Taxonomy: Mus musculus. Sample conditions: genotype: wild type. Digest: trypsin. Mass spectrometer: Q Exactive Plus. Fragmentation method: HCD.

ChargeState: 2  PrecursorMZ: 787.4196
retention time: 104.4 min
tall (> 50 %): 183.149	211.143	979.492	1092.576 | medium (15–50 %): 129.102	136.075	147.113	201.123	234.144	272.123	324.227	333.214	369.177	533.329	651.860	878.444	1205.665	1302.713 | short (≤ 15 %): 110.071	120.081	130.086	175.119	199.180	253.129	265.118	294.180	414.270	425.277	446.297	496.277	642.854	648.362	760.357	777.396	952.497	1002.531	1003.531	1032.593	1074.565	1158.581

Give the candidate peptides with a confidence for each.
1. GDVPILTTEDSIVSK | 0.99

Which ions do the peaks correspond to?
* 129.10 = y1-H2O
* 130.09 = y1-NH3
* 147.11 = y1
* 183.15 = int PI-CO
* 201.12 = int SI
* 211.14 = int PI
* 234.14 = y2
* 272.12 = b3
* 324.23 = int PIL
* 333.21 = y3
* 369.18 = b4
* 425.28 = int PILT
* 446.30 = y4
* 533.33 = y5
* 642.85 = y12-H2O++
* 648.36 = y6
* 651.86 = y12++
* 777.40 = y7
* 878.44 = y8
* 979.49 = y9
* 1074.57 = y10-H2O
* 1092.58 = y10
* 1205.67 = y11
* 1302.71 = y12